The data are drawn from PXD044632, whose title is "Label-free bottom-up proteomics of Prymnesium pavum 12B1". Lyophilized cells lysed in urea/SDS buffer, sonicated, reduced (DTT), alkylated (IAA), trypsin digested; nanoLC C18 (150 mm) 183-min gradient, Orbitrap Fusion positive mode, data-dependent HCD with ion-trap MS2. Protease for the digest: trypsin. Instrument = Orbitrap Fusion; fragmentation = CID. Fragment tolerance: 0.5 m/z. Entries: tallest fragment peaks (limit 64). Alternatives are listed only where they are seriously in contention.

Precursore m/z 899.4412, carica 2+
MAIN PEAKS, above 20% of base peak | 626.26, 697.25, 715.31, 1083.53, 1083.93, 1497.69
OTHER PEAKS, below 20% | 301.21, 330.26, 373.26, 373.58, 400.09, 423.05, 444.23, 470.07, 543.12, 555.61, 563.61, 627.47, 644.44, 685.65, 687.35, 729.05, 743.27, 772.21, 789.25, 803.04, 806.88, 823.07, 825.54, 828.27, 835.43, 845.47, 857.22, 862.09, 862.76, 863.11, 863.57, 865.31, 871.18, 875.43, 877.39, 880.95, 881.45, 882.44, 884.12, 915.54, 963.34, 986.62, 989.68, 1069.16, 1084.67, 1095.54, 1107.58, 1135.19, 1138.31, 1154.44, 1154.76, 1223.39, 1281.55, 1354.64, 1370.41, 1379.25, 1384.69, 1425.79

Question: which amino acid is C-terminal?
Lysine (K).

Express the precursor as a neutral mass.
1796.868 Da = 2 × (m/z − 1.00728).

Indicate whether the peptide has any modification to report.
Yes, it carries oxidation on P5.

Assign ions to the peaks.
y11 = 1083.53; b8 = 715.31; b8-18 = 697.25; b7-18 = 626.26; y15 = 1497.69; b16 = 1425.79; y3 = 373.26; y10 = 986.62; y4 = 444.23; b15 = 1354.64; y14 = 1384.69; b10-18 = 865.31; a8 = 687.35; b4 = 301.21; y9 = 915.54

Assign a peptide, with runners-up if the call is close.
AASAP(+15.99)ETAPAPSSTVAPEK
Match confidence: strong, 90%

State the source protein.
Eukaryotic translation initiation factor 4 gamma 2 (AB1Y20_001368, A0AB34K842), residues 375 to 393.